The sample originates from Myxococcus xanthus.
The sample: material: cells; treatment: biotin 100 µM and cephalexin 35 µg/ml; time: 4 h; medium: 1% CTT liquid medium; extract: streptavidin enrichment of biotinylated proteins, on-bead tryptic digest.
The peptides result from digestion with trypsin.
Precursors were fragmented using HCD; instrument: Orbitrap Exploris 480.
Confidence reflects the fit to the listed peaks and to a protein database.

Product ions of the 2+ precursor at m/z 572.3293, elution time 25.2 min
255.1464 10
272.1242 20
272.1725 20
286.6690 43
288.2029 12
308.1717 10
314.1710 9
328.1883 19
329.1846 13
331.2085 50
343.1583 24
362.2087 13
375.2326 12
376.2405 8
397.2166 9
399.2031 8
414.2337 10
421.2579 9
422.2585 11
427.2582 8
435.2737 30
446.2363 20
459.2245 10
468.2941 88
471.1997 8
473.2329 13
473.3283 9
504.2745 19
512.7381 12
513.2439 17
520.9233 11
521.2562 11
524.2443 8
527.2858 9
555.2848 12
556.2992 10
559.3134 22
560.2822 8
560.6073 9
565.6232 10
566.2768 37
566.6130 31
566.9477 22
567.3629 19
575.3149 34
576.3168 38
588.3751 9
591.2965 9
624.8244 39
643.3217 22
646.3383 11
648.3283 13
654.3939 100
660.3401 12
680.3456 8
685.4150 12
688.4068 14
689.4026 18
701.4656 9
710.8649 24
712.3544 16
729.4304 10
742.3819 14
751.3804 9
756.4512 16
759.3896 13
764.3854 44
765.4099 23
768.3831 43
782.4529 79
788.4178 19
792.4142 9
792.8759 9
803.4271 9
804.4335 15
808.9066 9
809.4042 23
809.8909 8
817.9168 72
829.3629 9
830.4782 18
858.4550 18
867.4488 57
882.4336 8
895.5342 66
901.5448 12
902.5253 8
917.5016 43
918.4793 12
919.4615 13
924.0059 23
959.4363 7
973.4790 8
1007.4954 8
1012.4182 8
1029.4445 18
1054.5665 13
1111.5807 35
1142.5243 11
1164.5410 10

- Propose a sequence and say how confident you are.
  TFLQSVPVPR (very high, 99%)

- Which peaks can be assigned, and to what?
  255.1464,y2-NH3
272.1725,y2
329.1846,internal LQS
362.2087,b3
468.2941,y4
567.3629,y5
654.3939,y6
782.4529,y7
895.5342,y8
Looks chimeric with: AGVDVIVVDTAHGHSTAVLDGVR [z=4] - y3 331.2085, y4 446.2363, y7 729.4304, y8 830.4782, y9 917.5016, y10 1054.5665, y11 1111.5807